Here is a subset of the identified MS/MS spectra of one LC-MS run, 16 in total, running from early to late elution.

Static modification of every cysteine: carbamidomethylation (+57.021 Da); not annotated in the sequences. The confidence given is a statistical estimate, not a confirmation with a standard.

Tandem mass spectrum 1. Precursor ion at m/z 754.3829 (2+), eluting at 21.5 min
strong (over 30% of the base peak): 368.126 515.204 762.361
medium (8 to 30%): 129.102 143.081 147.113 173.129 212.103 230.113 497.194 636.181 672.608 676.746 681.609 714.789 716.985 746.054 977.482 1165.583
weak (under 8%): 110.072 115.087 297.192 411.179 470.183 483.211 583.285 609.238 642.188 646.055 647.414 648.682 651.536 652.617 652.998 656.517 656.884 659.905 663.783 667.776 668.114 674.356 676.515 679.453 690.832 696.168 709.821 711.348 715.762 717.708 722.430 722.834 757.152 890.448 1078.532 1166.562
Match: AASLSTSKPSSSQEK 99%
Modifications: none
Neutral mass: 1506.751 Da
Stretches of unproven order: P9-E14
Peak identities: 147.113: y1 | 762.361: y7 | 890.448: y8 | 977.482: y9 | 1078.532: y10 | 1165.583: y11 | 583.285: y11^2+ | 143.081: b2 | 230.113: b3 | 129.102: y1-H2O | 212.103: b3-H2O | 115.087: a2

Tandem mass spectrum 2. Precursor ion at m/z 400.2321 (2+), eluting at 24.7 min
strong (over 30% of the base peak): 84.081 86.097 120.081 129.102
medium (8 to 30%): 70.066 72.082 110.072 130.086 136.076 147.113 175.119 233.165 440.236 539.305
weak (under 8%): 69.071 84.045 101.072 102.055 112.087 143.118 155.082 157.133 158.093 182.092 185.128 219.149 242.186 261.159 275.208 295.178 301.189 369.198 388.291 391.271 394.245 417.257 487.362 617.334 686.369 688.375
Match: IFVAGHR 99%
Modifications: none
Neutral mass: 798.450 Da
Stretches of unproven order: G5-H6
Peak identities: 175.119: y1 | 369.198: y3 | 440.236: y4 | 539.305: y5 | 686.369: y6 | 261.159: b2 | 158.093: y1-NH3 | 233.165: a2 | 72.082: immonium V | 86.097: immonium L/I | 110.072: immonium H | 112.087: immonium R-NH3 | 120.081: immonium F

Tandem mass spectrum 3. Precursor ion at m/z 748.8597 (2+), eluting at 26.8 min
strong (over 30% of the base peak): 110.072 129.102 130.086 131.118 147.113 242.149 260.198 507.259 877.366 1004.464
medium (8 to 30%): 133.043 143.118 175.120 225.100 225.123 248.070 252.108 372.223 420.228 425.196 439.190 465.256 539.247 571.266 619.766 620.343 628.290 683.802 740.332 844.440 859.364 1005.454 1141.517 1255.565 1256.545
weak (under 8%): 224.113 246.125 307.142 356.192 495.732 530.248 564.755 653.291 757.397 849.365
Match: IQNHCSHLSCLK 99%
Modifications: only the fixed ones
Neutral mass: 1495.705 Da
Stretches of unproven order: I1-Q2
Peak identities: 147.113: y1 | 260.198: y2 | 420.228: y3 | 507.259: y4 | 620.343: y5 | 757.397: y6 | 844.440: y7 | 1004.464: y8 | 1141.517: y9 | 571.266: y9^2+ | 1255.565: y10 | 628.290: y10^2+ | 242.149: b2 | 356.192: b3 | 653.291: b5 | 877.366: b7 | 439.190: b7^2+ | 495.732: b8^2+ | 539.247: b9^2+ | 129.102: y1-H2O | 130.086: y1-NH3 | 619.766: y10-NH3^2+ | 683.802: y11-NH3^2+ | 225.123: b2-NH3 | 859.364: b7-H2O | 530.248: b9-H2O^2+ | 224.113: int. NH-CO | 225.100: int. SH | 248.070: int. CS | 252.108: int. NH | 110.072: immonium H | 133.043: immonium C(cam)

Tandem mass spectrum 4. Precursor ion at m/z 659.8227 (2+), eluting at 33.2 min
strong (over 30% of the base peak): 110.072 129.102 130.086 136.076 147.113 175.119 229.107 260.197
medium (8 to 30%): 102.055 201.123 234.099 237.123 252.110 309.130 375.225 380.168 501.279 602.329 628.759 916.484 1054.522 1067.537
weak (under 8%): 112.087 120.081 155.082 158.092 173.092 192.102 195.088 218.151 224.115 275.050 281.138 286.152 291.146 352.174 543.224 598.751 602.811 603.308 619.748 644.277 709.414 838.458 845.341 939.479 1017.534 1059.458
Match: GGHGAYTNSVDLK 99%
Modifications: none
Neutral mass: 1317.631 Da
Stretches of unproven order: N8-V10
Peak identities: 147.113: y1 | 260.197: y2 | 375.225: y3 | 939.479: y8 | 1067.537: y10 | 602.811: y11^2+ | 252.110: b3 | 309.130: b4 | 380.168: b5 | 543.224: b6 | 644.277: b7 | 1059.458: b11 | 129.102: y1-H2O | 130.086: y1-NH3 | 234.099: b3-H2O | 224.115: a3 | 281.138: a4 | 352.174: a5 | 195.088: int. GH | 110.072: immonium H | 136.076: immonium Y

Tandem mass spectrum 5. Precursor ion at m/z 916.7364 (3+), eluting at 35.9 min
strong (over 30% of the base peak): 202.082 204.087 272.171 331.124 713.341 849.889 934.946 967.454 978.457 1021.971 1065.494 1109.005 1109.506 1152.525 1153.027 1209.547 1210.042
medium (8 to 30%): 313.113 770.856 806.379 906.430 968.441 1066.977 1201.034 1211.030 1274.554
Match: NSENSSSSSGLSADSTNRPTTSMTSSR 99%
Modifications: none
Neutral mass: 2747.187 Da
Stretches of unproven order: N1-S2, S15-R18, P19-R27
Peak identities: 967.454: y9 | 713.341: y13^2+ | 770.856: y14^2+ | 806.379: y15^2+ | 849.889: y16^2+ | 906.430: y17^2+ | 934.946: y18^2+ | 978.457: y19^2+ | 1021.971: y20^2+ | 1065.494: y21^2+ | 1109.005: y22^2+ | 1152.525: y23^2+ | 1209.547: y24^2+ | 202.082: b2 | 331.124: b3 | 1201.034: y24-NH3^2+ | 313.113: b3-H2O | 1109.506: y22^2+ M+1 | 1153.027: y23^2+ M+1 | 1210.042: y24^2+ M+1

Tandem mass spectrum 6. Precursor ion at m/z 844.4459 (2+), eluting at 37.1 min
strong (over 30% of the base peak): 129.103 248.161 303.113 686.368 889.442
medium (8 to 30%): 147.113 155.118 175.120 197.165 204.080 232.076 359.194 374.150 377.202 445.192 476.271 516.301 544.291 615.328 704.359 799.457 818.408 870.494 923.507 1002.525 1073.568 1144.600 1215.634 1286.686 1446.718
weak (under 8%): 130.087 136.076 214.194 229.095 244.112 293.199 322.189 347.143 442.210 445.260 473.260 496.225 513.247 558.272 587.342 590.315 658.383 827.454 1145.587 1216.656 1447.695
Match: KICAAAAIANNNVETK 99%
Modifications: only the fixed ones
Neutral mass: 1686.877 Da
Stretches of unproven order: K1-I2
Peak identities: 147.113: y1 | 248.161: y2 | 377.202: y3 | 476.271: y4 | 590.315: y5 | 704.359: y6 | 818.408: y7 | 889.442: y8 | 1002.525: y9 | 1073.568: y10 | 1144.600: y11 | 1215.634: y12 | 1286.686: y13 | 1446.718: y14 | 473.260: b4 | 544.291: b5 | 615.328: b6 | 686.368: b7 | 799.457: b8 | 870.494: b9 | 129.103: y1-H2O | 130.087: y1-NH3 | 359.194: y3-H2O | 214.194: a2 | 445.260: a4 | 516.301: a5 | 204.080: int. CA-CO | 229.095: int. NN | 232.076: int. CA | 303.113: int. CAA | 374.150: int. CAAA | 442.210: int. NNNV

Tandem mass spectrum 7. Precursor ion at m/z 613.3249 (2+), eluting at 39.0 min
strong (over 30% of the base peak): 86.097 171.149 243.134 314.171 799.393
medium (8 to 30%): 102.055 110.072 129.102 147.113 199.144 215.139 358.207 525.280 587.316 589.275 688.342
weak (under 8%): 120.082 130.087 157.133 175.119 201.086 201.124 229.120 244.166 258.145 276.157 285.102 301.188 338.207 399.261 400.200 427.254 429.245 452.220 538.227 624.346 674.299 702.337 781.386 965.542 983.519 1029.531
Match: IEAIPDGTAGGPK 99%
Modifications: none
Neutral mass: 1224.635 Da
Stretches of unproven order: I1-E2, G7-T8
Peak identities: 147.113: y1 | 244.166: y2 | 301.188: y3 | 358.207: y4 | 429.245: y5 | 587.316: y7 | 702.337: y8 | 799.393: y9 | 400.200: y9^2+ | 983.519: y11 | 243.134: b2 | 314.171: b3 | 427.254: b4 | 129.102: y1-H2O | 130.087: y1-NH3 | 781.386: y9-H2O | 215.139: a2 | 399.261: a4 | 201.086: int. EA | 86.097: immonium L/I | 102.055: immonium E

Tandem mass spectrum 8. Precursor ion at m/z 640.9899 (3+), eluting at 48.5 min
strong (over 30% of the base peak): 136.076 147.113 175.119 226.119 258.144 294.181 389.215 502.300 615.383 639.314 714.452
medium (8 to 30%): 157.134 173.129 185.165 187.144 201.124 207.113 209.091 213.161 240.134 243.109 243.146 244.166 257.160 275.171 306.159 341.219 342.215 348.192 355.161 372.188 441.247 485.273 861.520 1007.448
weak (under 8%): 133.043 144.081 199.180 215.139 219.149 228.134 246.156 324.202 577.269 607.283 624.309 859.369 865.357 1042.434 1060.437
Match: NKVCAGNDNSFVILNQK 99%
Modifications: only the fixed ones
Neutral mass: 1919.948 Da
Stretches of unproven order: N1-K2, C4-D8, N9-S10
Peak identities: 147.113: y1 | 275.171: y2 | 389.215: y3 | 502.300: y4 | 615.383: y5 | 714.452: y6 | 861.520: y7 | 243.146: b2 | 342.215: b3 | 859.369: b8 | 1060.437: b10 | 257.160: y2-H2O | 258.144: y2-NH3 | 372.188: y3-NH3 | 485.273: y4-NH3 | 226.119: b2-NH3 | 324.202: b3-H2O | 243.109: b4-NH3^2+ | 1042.434: b10-H2O | 185.165: int. VI-CO | 213.161: int. VI | 228.134: int. LN | 341.219: int. ILN | 133.043: immonium C(cam)

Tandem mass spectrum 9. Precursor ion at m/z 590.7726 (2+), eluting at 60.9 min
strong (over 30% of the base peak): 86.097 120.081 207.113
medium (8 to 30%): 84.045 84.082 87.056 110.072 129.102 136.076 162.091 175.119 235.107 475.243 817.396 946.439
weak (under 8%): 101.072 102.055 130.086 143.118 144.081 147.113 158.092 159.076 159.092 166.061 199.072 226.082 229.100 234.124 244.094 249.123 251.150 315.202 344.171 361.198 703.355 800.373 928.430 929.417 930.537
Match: SFEDLNNWR 99%
Modifications: none
Neutral mass: 1179.531 Da
Stretches of unproven order: S1-F2, D4-N6
Peak identities: 175.119: y1 | 361.198: y2 | 475.243: y3 | 817.396: y6 | 946.439: y7 | 235.107: b2 | 158.092: y1-NH3 | 344.171: y2-NH3 | 800.373: y6-NH3 | 928.430: y7-H2O | 929.417: y7-NH3 | 207.113: a2 | 84.045: immonium E-H2O | 86.097: immonium L/I | 87.056: immonium N | 102.055: immonium E | 120.081: immonium F | 159.092: immonium W

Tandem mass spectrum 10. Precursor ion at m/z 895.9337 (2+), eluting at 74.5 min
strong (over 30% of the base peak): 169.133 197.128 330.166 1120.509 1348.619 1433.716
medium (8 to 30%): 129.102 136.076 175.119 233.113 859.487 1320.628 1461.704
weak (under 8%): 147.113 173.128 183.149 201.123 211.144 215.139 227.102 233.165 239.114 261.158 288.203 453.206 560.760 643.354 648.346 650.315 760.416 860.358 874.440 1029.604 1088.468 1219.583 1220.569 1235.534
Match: IFGSSRPEMDVEIPVD 99%
Modifications: none
Neutral mass: 1789.853 Da
Stretches of unproven order: I1-F2, G3-S5, P7-E8, M9-D10, V15-D16
Peak identities: 233.113: y2 | 330.166: y3 | 650.315: y11^2+ | 261.158: b2 | 648.346: b6 | 874.440: b8 | 1120.509: b10 | 560.760: b10^2+ | 1219.583: b11 | 1348.619: b12 | 1461.704: b13 | 233.165: a2 | 1320.628: a12 | 1433.716: a13 | 169.133: int. PV-CO | 183.149: int. IP-CO | 197.128: int. PV | 211.144: int. IP | 227.102: int. PE

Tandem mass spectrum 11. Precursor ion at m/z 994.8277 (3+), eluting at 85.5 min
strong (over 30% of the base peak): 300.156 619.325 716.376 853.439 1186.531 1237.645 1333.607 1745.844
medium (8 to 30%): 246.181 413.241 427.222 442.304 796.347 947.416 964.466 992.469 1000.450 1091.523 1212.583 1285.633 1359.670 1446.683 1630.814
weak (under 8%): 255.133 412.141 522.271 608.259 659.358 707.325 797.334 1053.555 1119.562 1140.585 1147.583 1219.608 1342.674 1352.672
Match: DALLFWNMRPDASLDPSSLHGGCPVVK 99%
Modifications: only the fixed ones
Neutral mass: 2981.461 Da
Stretches of unproven order: D1-L3, F5-R9, P10-D11, A12-L14, S18-L19, G22-C23, P24-V25, V26-K27
Peak identities: 246.181: y2 | 442.304: y4 | 659.358: y6 | 716.376: y7 | 853.439: y8 | 427.222: y8^2+ | 1053.555: y10 | 1140.585: y11 | 1237.645: y12 | 619.325: y12^2+ | 1352.672: y13 | 1285.633: y23^2+ | 300.156: b3 | 413.241: b4 | 1147.583: b9 | 1359.670: b11 | 1630.814: b14 | 1745.844: b15 | 412.141: int. HGGC | 522.271: int. PSSLH

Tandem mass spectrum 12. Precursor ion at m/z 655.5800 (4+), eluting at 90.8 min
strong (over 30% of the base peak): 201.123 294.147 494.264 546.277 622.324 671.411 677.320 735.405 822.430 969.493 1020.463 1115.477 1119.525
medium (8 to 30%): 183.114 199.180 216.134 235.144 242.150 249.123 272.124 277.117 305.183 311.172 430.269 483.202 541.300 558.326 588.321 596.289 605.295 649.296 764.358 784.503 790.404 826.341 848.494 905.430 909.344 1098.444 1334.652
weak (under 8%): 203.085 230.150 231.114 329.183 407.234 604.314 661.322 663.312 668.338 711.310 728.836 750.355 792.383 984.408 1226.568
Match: VMDHLDDGTNKVMAMLIIQSIM(ox)K 99%
Modifications: oxidation on M22
Neutral mass: 2618.291 Da
Stretches of unproven order: V1-M2, D3-H4, G8-T9, M15-L16, M22-K23
Peak identities: 294.147: y2 | 407.234: y3 | 494.264: y4 | 622.324: y5 | 735.405: y6 | 848.494: y7 | 231.114: b2 | 483.202: b4 | 596.289: b5 | 711.310: b6 | 826.341: b7 | 984.408: b9 | 1098.444: b10 | 1226.568: b11 | 663.312: b12^2+ | 728.836: b13^2+ | 764.358: b14^2+ | 230.150: y2-CH4SO | 277.117: y2-NH3 | 430.269: y4-CH4SO | 558.326: y5-CH4SO | 604.314: y5-H2O | 605.295: y5-NH3 | 671.411: y6-CH4SO | 311.172: int. IQS-H2O | 329.183: int. IQS

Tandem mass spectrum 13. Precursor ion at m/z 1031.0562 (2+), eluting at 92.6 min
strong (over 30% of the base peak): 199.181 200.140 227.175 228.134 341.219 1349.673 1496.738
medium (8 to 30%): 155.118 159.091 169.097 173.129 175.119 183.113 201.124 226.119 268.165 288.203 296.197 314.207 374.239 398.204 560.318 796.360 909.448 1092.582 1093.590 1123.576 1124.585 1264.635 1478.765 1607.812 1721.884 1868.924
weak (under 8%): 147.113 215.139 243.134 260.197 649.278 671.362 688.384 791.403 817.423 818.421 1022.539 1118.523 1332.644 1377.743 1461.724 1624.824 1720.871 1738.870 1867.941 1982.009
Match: NILLETIGDKFEQWNLK 99%
Modifications: none
Neutral mass: 2060.098 Da
Stretches of unproven order: N1-I2, T6-I7, G8-D9, K10-F11
Peak identities: 147.113: y1 | 260.197: y2 | 374.239: y3 | 560.318: y4 | 688.384: y5 | 817.423: y6 | 1092.582: y8 | 1264.635: y10 | 1478.765: y12 | 1607.812: y13 | 1720.871: y14 | 228.134: b2 | 341.219: b3 | 671.362: y5-NH3 | 1461.724: y12-NH3 | 200.140: a2 | 1022.539: precursor-NH3^2+ | 199.181: int. IL-CO | 215.139: int. TI | 227.175: int. IL | 243.134: int. LE | 159.091: immonium W | 1093.590: y8 M+1

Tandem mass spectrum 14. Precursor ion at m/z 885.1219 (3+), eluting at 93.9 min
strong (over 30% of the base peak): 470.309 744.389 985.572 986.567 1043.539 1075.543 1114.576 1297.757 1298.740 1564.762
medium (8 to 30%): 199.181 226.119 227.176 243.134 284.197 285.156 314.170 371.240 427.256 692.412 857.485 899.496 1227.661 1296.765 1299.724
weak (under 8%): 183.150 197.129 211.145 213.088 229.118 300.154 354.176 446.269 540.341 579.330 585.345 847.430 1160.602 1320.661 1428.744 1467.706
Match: NGLSFVETLKPFCNFSNIDVPVR 90%
Modifications: only the fixed ones
Neutral mass: 2652.344 Da
Stretches of unproven order: N1-L3, S4-K10, F12-C13, N14-F15, S16-D19, P21-R23
Peak identities: 371.240: y3 | 470.309: y4 | 899.496: y8 | 1160.602: y10 | 1467.706: y12 | 1564.762: y13 | 285.156: b3 | 354.176: b4-H2O

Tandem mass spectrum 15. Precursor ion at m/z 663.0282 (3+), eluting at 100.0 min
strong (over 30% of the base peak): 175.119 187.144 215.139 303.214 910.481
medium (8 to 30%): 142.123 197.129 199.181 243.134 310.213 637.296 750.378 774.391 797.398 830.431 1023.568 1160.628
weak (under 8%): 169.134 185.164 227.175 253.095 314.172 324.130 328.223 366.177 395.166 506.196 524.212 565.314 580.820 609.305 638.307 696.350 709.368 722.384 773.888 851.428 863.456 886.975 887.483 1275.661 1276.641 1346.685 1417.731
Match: ITLLEAADHILTMFDKR 99%
Modifications: none
Neutral mass: 1986.063 Da
Stretches of unproven order: I1-T2, F14-D15
Peak identities: 175.119: y1 | 303.214: y2 | 565.314: y4 | 696.350: y5 | 797.398: y6 | 910.481: y7 | 1023.568: y8 | 1160.628: y9 | 580.820: y9^2+ | 1275.661: y10 | 1346.685: y11 | 1417.731: y12 | 709.368: y12^2+ | 773.888: y13^2+ | 830.431: y14^2+ | 886.975: y15^2+ | 215.139: b2 | 328.223: b3 | 197.129: b2-H2O | 310.213: b3-H2O | 187.144: a2 | 199.181: int. LL-CO | 227.175: int. LL | 243.134: int. LE | 253.095: int. DH | 314.172: int. LEA | 324.130: int. ADH | 366.177: int. DHI | 395.166: int. AADH | 774.391: y13^2+ M+1 | 887.483: y15^2+ M+1

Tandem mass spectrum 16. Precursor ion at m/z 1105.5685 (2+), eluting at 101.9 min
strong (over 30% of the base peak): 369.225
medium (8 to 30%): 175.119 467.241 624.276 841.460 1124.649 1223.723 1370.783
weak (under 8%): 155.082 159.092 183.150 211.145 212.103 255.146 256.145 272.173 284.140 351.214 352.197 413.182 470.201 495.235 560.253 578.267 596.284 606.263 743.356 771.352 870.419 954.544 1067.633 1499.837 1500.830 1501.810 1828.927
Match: ESPGGPWEFVGLLPLFDPPR 99%
Modifications: none
Neutral mass: 2209.122 Da
Stretches of unproven order: E1-W7, P14-D17
Peak identities: 175.119: y1 | 272.173: y2 | 369.225: y3 | 841.460: y7 | 954.544: y8 | 1067.633: y9 | 1124.649: y10 | 1223.723: y11 | 1370.783: y12 | 1499.837: y13 | 255.146: y2-NH3 | 351.214: y3-H2O | 352.197: y3-NH3 | 155.082: int. PG | 183.150: int. LP-CO | 211.145: int. LP | 212.103: int. PGG | 256.145: int. PW-CO | 284.140: int. PW | 413.182: int. PWE | 470.201: int. GPWE | 495.235: int. PGGPW | 560.253: int. PWEF | 624.276: int. PGGPWE | 159.092: immonium W | 1500.830: y13 M+1

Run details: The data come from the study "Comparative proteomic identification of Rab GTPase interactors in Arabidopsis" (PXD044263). Species of origin: Arabidopsis thaliana. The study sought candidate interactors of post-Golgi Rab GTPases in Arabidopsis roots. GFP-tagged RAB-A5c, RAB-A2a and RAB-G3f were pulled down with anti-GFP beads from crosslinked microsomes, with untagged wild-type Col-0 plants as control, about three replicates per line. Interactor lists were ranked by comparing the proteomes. Sample details: strain: Col-0; material: roots; treatment: naphthyl acetic acid; dose: 5 µM; time: 3 days after treatment (17 days growth); medium: 0.3x Murashige and Skoog, 1% sucrose, liquid; extract: anti-GFP co-immunoprecipitation of crosslinked microsomes. The proteins underwent trypsin digestion. Mass spectrometer: Q Exactive.